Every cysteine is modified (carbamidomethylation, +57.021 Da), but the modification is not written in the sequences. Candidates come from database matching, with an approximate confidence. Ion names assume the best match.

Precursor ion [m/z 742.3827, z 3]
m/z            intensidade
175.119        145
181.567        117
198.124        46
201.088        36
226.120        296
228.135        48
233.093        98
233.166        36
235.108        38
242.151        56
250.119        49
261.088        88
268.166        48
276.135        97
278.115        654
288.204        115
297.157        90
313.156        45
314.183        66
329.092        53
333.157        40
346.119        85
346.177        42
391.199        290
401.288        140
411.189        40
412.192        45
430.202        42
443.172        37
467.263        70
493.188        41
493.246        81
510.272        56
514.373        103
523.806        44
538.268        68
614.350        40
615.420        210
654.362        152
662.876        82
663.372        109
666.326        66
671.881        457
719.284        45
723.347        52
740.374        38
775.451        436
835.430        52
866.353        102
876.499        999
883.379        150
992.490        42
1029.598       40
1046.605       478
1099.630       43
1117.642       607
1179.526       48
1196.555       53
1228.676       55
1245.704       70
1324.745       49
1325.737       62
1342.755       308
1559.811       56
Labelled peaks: 175.119 = y1 +R, 288.204 = y2 +L, 401.288 = y3 +L, 514.373 = y4 +L, 615.420 = y5 +T, 775.451 = y6 +C, 876.499 = y7 +T, 1046.605 = y8 +K(+42.01), 523.806 = y8 2+, 1117.642 = y9 +A, 1245.704 = y10 +Q, 1342.755 = y11 +P, 671.881 = y11 2+, 1559.811 = y13 +GC, 278.115 = b2 +YN, 391.199 = b3 +L, 538.268 = b4 +F, 666.326 = b5 +Q, 723.347 = b6 +G, 883.379 = b7 +C, 1179.526 = b10 +PQA, 1099.630 = y9-H2O, 1228.676 = y10-NH3, 614.350 = y10-H2O 2+, 1324.745 = y11-H2O, 1325.737 = y11-NH3, 662.876 = y11-H2O 2+, 663.372 = y11-NH3 2+, 835.430 = y14-H2O 2+, 261.088 = b2-NH3, 866.353 = b7-NH3, 250.119 = a2, 510.272 = a4, 198.124 = PQ-CO internal, 226.120 = PQ internal, 228.135 = NL internal, 242.151 = AK(+42.01) internal, 276.135 = FQ internal, 297.157 = PQA internal, 333.157 = FQG internal, 346.119 = QGC internal, 443.172 = QGCP internal, 467.263 = PQAK(+42.01) internal, 493.188 = FQGC internal
Suggested sequence: YNLFQGCPQAK(+42.01)TCTLLLR - 0.99
Molecular formula: C98H157N27O28S2
Monoisotopic mass: 2224.1133 Da
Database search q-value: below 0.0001
Taxon: Saccharomyces cerevisiae
Neutral mass: 2224.126 Da
Order taken from the database: Y1-N2

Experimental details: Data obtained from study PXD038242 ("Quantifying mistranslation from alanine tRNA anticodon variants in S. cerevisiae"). The sample was taken from Saccharomyces cerevisiae. Sample details: material: cells; medium: medium lacking leucine and uracil. Proteins were subjected to digestion with trypsin. The spectra come from Orbitrap Eclipse, and fragmentation was by HCD.